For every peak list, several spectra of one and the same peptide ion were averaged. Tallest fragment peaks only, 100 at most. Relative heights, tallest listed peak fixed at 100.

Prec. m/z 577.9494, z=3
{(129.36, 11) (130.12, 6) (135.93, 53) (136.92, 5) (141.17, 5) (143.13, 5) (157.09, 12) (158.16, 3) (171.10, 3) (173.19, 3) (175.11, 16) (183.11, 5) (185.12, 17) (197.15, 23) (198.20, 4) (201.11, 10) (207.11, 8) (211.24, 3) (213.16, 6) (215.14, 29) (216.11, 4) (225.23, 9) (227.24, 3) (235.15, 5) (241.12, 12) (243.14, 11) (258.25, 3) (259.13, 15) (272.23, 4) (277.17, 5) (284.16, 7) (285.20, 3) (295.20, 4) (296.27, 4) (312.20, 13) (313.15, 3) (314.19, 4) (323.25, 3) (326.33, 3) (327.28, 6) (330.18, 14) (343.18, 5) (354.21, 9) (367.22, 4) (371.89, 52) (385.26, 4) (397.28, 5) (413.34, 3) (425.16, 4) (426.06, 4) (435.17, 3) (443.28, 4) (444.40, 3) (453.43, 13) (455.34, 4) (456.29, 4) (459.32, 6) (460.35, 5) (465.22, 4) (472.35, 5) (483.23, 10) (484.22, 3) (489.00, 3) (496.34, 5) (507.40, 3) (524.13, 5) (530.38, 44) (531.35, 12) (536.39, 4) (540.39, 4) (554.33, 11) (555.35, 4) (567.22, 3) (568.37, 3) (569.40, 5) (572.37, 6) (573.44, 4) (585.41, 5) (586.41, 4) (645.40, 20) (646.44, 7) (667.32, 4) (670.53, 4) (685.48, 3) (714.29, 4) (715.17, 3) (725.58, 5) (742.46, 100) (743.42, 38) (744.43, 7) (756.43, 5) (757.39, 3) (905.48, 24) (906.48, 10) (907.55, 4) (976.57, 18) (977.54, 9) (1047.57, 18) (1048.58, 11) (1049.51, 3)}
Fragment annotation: {"y1 +R": 175.11, "y2 +H": 312.20, "y3 +F": 459.32, "y4 +A": 530.38, "y5 +D": 645.40, "y6 +P": 742.46, "y6++": 371.89, "y7 +Y": 905.48, "y7++": 453.43, "y8 +A": 976.57, "y9 +A": 1047.57, "b2 +EL": 243.14, "b6": 685.48, "b7 +A": 756.43, "y2-NH3": 295.20, "b2-H2O": 225.23, "b3-H2O": 354.21, "b4-H2O": 483.23, "b5-H2O": 554.33, "a2": 215.14, "y1-H2O or y2++": 157.09, "y4 M+1": 531.35, "y5 M+1": 646.44, "y6 M+1": 743.42, "y7 M+1": 906.48, "y8 M+1": 977.54, "y9 M+1": 1048.58}
Top candidate: ELQ[+0.9840]EAIAAYPDAFHR - 99%
Chemical formula: C78H114N20O25
Calculated mass: 1730.8264 Da
Share of listed intensity explained: 55%
Residues whose order the peaks leave open: E1-L2, Q3-I6

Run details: Species: Zea mays. The technique used to fragment the peptides was HCD. The fragment scans are low resolution (about ±0.5 m/z).